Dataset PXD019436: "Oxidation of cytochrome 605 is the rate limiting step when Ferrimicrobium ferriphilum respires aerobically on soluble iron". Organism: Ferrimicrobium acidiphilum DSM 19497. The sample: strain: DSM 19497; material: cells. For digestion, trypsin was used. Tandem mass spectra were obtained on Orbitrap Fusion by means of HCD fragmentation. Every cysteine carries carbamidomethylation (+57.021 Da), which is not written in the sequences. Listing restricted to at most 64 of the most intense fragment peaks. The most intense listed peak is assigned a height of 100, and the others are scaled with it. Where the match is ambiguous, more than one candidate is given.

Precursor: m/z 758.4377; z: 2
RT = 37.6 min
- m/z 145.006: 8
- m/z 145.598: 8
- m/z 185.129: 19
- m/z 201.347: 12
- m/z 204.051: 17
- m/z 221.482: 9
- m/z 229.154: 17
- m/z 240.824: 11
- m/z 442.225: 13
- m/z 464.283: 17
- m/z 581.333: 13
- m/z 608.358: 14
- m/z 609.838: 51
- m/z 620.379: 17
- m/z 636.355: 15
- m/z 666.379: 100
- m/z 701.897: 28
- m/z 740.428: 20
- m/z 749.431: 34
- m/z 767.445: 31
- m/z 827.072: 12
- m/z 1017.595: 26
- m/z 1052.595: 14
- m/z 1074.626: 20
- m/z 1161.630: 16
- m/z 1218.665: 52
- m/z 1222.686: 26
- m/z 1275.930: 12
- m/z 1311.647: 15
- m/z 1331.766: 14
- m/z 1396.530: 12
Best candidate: IAIGSGHIFGVGLFK [99%]
PTMs: none
Chemical formula: C73H114N18O17
Monoisotopic mass: 1514.8609 Da
Intensity explained: 73%
Bonds covered: 11 of 14
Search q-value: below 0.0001
From protein: peptidoglycan glycosyltransferase (mrdB, A0A0D8FYX0)
Position in protein: 246-260
Measured neutral mass: 1514.861 Da
Labelled peaks: 666.379 y13^2 | 1218.665 y12 | 609.838 y12^2 | 749.431 b8 | 767.445 y7 | 701.897 y14^2 | 1222.686 b13 | 1017.595 y9 | 1074.626 y10 | 185.129 b2 | 464.283 y4 | 620.379 y6 | 1161.630 y11 | 636.355 b7 | 1331.766 y13 | 1052.595 b11 | 581.333 y11^2